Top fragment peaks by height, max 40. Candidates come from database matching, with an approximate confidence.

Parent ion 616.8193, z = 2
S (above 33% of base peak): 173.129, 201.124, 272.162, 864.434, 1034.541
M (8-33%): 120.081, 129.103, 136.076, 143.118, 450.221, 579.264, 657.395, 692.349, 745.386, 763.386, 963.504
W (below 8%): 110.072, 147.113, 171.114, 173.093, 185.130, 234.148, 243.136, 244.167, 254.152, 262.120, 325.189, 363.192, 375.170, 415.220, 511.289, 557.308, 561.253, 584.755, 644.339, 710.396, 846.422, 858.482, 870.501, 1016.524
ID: NPYLTSPDGLR (0.90)
Elemental formula: C54H85N15O18 | Monoisotopic mass: 1231.6197 Da | Mass error: +3.5 ppm | Backbone bonds with an ion: 4 of 10 | Protein match: Mitochondrial intermediate peptidase (OCT1, P35999) | Order not fixed by the main ion series: N1-Y3, P7-R11
Peak identities: imm(Y) (136.076) | b3+ (375.170) | y5+ (557.308) | y6+ (644.339) | y7+ (745.386) | y8+ (858.482)

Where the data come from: The sample is from Saccharomyces cerevisiae. Conditions of this sample: material: mitochondria; genotype: fmp40 deletion; method: Orbitrap Exploris 480, DDA positive mode. enzyme=trypsin. Ions fragmented via HCD.